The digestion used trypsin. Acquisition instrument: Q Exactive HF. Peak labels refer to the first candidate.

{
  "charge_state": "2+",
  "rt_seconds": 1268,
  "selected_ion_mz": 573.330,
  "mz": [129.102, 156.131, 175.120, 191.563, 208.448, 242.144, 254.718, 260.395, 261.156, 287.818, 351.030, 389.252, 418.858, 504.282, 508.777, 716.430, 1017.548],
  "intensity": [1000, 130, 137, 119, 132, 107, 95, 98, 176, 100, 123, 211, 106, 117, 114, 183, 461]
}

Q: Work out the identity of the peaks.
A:
m/z 261.156: y3
m/z 389.252: y4
m/z 504.282: y5
m/z 716.430: y7
m/z 1017.548: y10
m/z 129.102: y1-18

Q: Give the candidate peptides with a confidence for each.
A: KSDVVLDKGGK
Assignment confidence: 99%